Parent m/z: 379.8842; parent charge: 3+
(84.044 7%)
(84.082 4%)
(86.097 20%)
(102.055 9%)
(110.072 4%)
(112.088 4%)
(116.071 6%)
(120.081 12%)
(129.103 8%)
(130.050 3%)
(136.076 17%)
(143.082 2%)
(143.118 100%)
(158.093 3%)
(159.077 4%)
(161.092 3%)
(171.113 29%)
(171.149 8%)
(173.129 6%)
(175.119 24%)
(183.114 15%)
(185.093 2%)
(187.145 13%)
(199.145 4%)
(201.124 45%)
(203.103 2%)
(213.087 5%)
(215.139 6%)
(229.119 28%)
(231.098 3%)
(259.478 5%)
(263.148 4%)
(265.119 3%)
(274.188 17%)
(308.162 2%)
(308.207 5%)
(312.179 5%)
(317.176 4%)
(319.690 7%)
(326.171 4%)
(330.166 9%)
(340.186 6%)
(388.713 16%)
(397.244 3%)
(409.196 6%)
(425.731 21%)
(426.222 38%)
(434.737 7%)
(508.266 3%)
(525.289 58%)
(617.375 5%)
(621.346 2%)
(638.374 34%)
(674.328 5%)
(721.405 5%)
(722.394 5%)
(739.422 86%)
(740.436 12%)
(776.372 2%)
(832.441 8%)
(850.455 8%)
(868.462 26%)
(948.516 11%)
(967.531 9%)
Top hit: AVVETLVNHR
Certainty: high, 99%
Alternatives: -
Chemical formula: C49H84N16O15
Calculated mass: 1136.6302 Da
Intensity explained: 77%
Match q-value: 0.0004
Protein: Sorting nexin-1 (SNX1, Q13596)
Location: 328-337
Residues whose order the peaks leave open: A1-V2
Interpreted peaks:
175.12: y(1)
312.18: y(2)
426.22: y(3)
525.29: y(4)
263.15: y(4) 2+
638.37: y(5)
319.69: y(5) 2+
739.42: y(6)
868.46: y(7)
434.74: y(7) 2+
967.53: y(8)
171.11: b(2)
158.09: y(1)-NH3
409.20: y(3)-NH3
508.27: y(4)-NH3
621.35: y(5)-NH3
721.41: y(6)-H2O
722.39: y(6)-NH3
850.46: y(7)-H2O
425.73: y(7)-H2O 2+
143.12: a(2)
171.15: int(VV-CO)
187.15: int(TL-CO)
199.15: int(VV)
201.12: int(VE-CO)
203.10: int(ET-CO)
213.09: int(ET-H2O)
215.14: int(TL)
229.12: int(VE)
231.10: int(ET)
330.17: int(VET)
84.04: imm E-H2O
86.10: imm L/I
102.06: imm E
110.07: imm H
112.09: imm R-NH3

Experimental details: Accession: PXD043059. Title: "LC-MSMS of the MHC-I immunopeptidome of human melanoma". The sample under study is from Homo sapiens. Sample details: extract: MHC class I immunoprecipitated peptides. No digest: the peptides were measured without adding a protease. The data come from orbitrap.